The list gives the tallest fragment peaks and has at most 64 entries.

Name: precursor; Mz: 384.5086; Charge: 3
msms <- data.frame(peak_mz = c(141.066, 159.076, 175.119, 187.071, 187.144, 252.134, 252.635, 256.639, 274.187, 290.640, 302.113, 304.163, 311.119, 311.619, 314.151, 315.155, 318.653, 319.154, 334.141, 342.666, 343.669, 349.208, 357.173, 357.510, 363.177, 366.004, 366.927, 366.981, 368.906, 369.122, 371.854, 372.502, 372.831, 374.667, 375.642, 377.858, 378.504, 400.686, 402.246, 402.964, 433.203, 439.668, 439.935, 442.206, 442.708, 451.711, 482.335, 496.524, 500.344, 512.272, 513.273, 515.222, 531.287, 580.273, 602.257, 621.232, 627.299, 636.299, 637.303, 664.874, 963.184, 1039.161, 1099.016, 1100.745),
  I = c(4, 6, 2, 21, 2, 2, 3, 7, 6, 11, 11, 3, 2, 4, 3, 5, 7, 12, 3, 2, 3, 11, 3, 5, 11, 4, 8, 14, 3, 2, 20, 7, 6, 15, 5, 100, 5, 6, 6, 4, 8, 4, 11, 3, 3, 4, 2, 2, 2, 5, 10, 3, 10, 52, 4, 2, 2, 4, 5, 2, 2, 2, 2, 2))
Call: DRDSM(ox)EQVR (probable, 95%)
Modifications: oxidation on M5
Theoretical neutral mass: 1150.5037 Da
Bonds covered: 4 of 8
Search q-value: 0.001
Protein match: Glycine--tRNA ligase (glyQS, P67034)
Protein positions: 439-447
Taxon: Staphylococcus aureus
Identified fragments:
175.119 y1
274.187 y2
402.246 y3
531.287 y4
621.232 b5
311.119 b5^2
375.642 b6^2
439.668 b7^2
513.273 y4-H2O
374.667 y6-NH3^2
302.113 b5-H2O^2
363.177 precursor-CH4SO^3
378.504 precursor-H2O^3

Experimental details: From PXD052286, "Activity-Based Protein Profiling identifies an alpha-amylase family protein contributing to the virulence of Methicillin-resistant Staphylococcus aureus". The sample is from Staphylococcus aureus. Conditions of this sample: strain: USA300 JE2; material: cells; medium: tryptic soy agar with 100 mM MgCl2; time: 24 h growth; extract: streptavidin enrichment of probe-labelled proteins. Proteins were digested with trypsin. The mass spectrometer used was LTQ Orbitrap, with CID as the fragmentation method.